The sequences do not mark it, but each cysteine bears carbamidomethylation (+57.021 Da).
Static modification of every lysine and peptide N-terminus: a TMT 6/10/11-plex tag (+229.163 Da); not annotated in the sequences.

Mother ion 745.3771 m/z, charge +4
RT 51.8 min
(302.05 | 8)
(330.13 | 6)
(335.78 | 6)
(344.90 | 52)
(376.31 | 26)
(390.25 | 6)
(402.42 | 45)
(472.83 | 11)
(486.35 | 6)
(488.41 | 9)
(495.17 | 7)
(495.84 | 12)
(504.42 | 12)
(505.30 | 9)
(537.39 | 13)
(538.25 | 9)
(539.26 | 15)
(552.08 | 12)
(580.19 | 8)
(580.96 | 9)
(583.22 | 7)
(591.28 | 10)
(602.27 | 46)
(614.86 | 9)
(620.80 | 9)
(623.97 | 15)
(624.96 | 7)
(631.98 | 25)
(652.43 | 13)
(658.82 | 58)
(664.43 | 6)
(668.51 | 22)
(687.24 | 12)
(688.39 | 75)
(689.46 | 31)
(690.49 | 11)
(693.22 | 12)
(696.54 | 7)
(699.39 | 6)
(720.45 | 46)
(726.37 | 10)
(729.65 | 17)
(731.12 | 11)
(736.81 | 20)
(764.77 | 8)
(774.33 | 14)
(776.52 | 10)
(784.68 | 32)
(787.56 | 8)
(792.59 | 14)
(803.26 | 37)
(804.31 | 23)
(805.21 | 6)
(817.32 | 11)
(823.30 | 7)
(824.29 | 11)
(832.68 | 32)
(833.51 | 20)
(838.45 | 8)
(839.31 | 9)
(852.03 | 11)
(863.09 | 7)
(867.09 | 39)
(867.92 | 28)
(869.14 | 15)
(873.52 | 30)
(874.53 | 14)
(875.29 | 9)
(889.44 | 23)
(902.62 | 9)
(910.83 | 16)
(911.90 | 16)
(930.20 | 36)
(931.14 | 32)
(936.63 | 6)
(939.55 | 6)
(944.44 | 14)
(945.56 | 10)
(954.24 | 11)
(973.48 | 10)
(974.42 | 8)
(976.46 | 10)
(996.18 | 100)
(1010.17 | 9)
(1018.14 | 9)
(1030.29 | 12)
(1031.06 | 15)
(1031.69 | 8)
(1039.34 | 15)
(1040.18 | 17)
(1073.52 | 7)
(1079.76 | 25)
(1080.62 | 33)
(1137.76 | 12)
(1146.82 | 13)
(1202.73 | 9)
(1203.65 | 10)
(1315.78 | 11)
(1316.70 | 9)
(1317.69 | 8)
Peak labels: 376.31 is y1; 504.42 is y2; 591.28 is y3; 688.39 is y4; 344.90 is y4(2+); 803.26 is y5; 402.42 is y5(2+); 902.62 is y6; 623.97 is y10(2+); 832.68 is y13(2+); 889.44 is y14(2+); 1018.14 is y16(2+); 774.33 is b5; 873.52 is b6; 944.44 is b7; 1073.52 is b8; 1202.73 is b9; 1315.78 is b10; 867.09 is b13(2+); 1039.34 is b17(2+); 486.35 is y2-H2O; 930.20 is b15-H2O(2+); 1079.76 is b18-H2O(2+); 689.46 is y4 iso1; 804.31 is y5 iso1; 874.53 is b6 iso1; 945.56 is b7 iso1; 1316.70 is b10 iso1
Interpretation: QGMLDVAEELCQESGLSVDPSQK
ID confidence: 0.99
Other contenders: none close
Modified residues: only the fixed ones
Molecular formula: C119[13C]8H210N30[15N]2O45S2
Cleavages seen: 13 of 22
Protein's organism: Homo sapiens
Precursor neutral mass: 2977.479 Da

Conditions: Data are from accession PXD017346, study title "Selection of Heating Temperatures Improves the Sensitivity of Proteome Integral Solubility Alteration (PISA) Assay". organism=Homo sapiens. The proteins were cleaved with trypsin. Recorded with CID fragmentation (instrument: Orbitrap Fusion). MS2 resolution: low (0.5 m/z tolerance).